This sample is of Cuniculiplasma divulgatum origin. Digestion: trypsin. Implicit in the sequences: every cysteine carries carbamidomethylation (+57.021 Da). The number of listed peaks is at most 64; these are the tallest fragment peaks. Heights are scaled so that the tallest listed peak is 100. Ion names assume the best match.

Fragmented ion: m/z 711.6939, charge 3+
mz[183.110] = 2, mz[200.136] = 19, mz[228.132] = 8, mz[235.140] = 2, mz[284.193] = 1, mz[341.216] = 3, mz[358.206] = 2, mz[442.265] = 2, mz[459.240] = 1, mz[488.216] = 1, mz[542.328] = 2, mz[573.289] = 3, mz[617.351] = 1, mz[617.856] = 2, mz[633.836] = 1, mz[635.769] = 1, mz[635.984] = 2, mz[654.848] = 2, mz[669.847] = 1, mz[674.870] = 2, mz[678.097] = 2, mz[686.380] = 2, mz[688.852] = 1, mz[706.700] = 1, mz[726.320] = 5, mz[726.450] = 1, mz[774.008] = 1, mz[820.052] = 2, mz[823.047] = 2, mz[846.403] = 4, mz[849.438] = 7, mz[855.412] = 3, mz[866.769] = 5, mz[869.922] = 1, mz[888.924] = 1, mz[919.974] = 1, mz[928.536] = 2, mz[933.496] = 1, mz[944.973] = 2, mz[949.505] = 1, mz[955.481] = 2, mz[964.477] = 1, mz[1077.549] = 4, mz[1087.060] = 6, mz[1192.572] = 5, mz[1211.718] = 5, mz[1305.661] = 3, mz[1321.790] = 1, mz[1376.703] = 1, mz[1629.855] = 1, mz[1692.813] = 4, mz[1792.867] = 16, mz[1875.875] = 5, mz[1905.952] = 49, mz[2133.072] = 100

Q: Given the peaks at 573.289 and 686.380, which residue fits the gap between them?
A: The gap comes to 113.091. The residue that fits is leucine or isoleucine (L/I), residue mass 113.084.

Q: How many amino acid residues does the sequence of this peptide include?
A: The peptide is 18 residues long.

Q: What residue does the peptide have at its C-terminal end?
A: R, arginine.

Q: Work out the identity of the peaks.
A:
mz,ion
2133.072,prec
1905.952,y16
200.136,a2
1792.867,y15
228.132,b2
849.438,y6
1192.572,y9
1077.549,y8
846.403,y14^2
341.216,b3
1305.661,y10
573.289,y4
944.973,y16-NH3^2
686.380,y5
635.984,y16^3
442.265,b4
688.852,y11^2
459.240,y3
1376.703,y11

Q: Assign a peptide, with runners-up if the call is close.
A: NILTSNNALDEVYLNFHR
Certainty: 99%